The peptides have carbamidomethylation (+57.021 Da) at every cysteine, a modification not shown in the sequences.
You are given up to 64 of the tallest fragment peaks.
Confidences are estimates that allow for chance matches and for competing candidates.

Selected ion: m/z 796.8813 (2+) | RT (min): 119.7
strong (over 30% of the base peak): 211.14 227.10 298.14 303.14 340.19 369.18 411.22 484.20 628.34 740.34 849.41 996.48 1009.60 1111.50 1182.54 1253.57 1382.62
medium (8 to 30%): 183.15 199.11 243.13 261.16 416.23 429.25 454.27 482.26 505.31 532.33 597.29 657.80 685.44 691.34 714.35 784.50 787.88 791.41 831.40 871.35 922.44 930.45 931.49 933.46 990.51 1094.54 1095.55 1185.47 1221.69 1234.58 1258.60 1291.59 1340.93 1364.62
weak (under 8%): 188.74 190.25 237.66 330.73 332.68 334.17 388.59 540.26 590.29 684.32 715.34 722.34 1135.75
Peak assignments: 303.14 is y2; 416.23 is y3; 590.29 is y5; 691.34 is y6; 849.41 is y8; 996.48 is y9; 1111.50 is y10; 1182.54 is y11; 1253.57 is y12; 1382.62 is y13; 740.34 is y14(2+); 211.14 is b2; 340.19 is b3; 411.22 is b4; 482.26 is b5; 597.29 is b6; 714.35 is b14(2+); 831.40 is y8-18; 1364.62 is y13-18; 183.15 is a2; 454.27 is a5; 787.88 is parent-18(2+); 199.11 is internal PE-28; 227.10 is internal PE; 298.14 is internal PEA; 369.18 is internal PEAA; 484.20 is internal PEAAD
Suggested sequence: LPEAADFGTTSSLHF (high, 99%)
Modifications: none
Formula: C72H105N17O24
Theoretical neutral mass: 1591.7518 Da
Precursor mass error: -2.4 ppm
Intensity explained: 71%
Backbone bonds with an ion: 12 of 14
From protein: G-rich sequence factor 1 (GRSF1, Q12849)
Taxon: Homo sapiens
Precursor neutral mass: 1591.748 Da
Order taken from the database: G8-T9

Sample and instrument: Sample: Homo sapiens. Recorded for this sample: run type: fraction series; material: cell lysate tryptic digest; method: 2D SCX-RP UHPLC-MS/MS, long gradients; fraction: SCX 20 mM salt step. MS2 fragmentation method: HCD.